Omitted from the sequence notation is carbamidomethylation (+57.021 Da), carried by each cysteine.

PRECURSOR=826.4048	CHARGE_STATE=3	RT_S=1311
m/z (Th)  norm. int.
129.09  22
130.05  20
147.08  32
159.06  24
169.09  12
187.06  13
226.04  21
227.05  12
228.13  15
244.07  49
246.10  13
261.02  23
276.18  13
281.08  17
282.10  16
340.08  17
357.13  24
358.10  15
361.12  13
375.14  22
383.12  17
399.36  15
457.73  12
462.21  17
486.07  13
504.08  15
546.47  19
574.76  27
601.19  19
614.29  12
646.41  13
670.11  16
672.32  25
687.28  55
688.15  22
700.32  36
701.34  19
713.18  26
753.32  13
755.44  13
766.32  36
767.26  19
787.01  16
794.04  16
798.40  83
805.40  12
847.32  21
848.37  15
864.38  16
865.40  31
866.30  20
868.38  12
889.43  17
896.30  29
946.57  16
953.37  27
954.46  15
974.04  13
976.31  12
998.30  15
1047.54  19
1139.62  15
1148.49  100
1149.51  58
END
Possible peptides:
- TRVPM[Oxidation]VPVGWSEM[Oxidation]QCPQTTIK (0.99)
Theoretical neutral mass: 2476.1913 Da
Error: +0.5 ppm
Matched intensity: 32%
Backbone bonds with an ion: 11 of 20
Protein: Csl4 (Csl4, Q9VKJ4)
Protein's organism: Drosophila melanogaster
Precursor neutral mass: 2476.193 Da
Peak labels:
147.08,y1
361.12,y3
462.21,y4
687.28,y6
847.32,y7
889.43,y15++
357.13,b3
601.19,b5
700.32,b6
399.36,b7++
953.37,b9
1139.62,b10
340.08,b3-NH3
672.32,a6
868.38,a8
896.30,b15++ or b8
159.06,immonium W
688.15,y6 M+1
701.34,b6 M+1
954.46,b9 M+1

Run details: The study covers Drosophila melanogaster and Homo sapiens. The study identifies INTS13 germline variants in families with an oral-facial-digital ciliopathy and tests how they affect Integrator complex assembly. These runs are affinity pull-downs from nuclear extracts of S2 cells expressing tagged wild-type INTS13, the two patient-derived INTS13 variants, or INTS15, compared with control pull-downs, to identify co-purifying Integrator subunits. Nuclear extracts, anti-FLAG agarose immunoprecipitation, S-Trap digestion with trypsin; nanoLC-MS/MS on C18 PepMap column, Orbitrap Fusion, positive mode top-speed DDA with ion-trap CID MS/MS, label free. Recorded for this sample: strain: S2. The digesting enzyme was trypsin. Data were collected on Orbitrap Fusion. Fragment tolerance: 0.5 m/z.